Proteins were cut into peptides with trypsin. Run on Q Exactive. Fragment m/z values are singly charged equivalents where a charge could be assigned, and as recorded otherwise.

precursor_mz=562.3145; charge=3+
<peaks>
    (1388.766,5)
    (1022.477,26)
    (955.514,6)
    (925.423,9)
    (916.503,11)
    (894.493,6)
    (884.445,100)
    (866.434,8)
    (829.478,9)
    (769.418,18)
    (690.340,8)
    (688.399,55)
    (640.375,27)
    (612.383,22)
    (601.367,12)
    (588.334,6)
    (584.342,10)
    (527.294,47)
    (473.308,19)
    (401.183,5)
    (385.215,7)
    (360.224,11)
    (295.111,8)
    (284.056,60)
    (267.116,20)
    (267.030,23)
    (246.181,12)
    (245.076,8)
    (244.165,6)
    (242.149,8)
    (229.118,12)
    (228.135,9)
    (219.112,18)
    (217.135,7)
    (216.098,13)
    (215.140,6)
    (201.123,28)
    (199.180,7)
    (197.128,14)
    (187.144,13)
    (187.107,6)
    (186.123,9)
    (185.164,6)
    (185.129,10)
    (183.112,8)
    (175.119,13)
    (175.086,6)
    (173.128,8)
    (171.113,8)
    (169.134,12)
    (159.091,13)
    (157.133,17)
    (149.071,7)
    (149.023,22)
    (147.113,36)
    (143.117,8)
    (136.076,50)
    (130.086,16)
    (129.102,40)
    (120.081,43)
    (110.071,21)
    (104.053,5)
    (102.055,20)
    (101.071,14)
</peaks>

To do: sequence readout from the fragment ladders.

Neutral precursor mass: 1683.922 Da, from m/z 562.3145 at charge 3+.

y-ion ladder, read starting at the C-terminus, from H2O plus a proton (19.018):
y1 147.113: +128.095 = K
y2 246.181: +99.068 = V
y3 360.224: +114.043 = N
y4 473.308: +113.084 = L/I
y5 601.367: +128.059 = Q
y6 688.399: +87.032 = S
y8 916.503: +228.104 = maybe D + L/I, or E + V, or M + P, or N + N; order not shown
Last y ion to whole peptide (MH+): 768.43 = an unresolved gap

The b ladder begins at 1.007 (a proton) and is read from the N-terminus:
b2 185.129: +184.122 = maybe A + L/I; order not shown
b 527.294: +342.165 = maybe R + W; order not shown
b 640.375: +113.081 = L/I
b 769.418: +129.043 = E
b 884.445: +115.027 = D

Across the two ladders, b 884.445 to the complement of y 688.399: 113.09 = L/I

The steps fix (184.122 Da)(342.165 Da)LEDLSQLNVK, where a mass stands for residues that they leave open. L = Leu or Ile.

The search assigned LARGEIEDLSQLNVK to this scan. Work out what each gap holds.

LA accounts for the 184.122 gap (calc. 184.121).
RGE accounts for the 342.165 gap (calc. 342.165).
Total: 1683.916 Da calculated, 1683.922 Da from the precursor.

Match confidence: high, 99%
Fragment matches: imm(Q) = 101.07; imm(E) = 102.06; y1-H2O+ = 129.10; y1-NH3+ = 130.09; y1+ = 147.11; a2+ = 157.13; b2+ = 185.13; y2+ = 246.18; y3+ = 360.22; b7++ = 385.22; y4+ = 473.31; b5+ = 527.29; y5-NH3+ = 584.34; y5+ = 601.37; a6+ = 612.38; b6+ = 640.38; y6+ = 688.40; b7+ = 769.42; b8-H2O+ = 866.43; b8+ = 884.45; y8+ = 916.50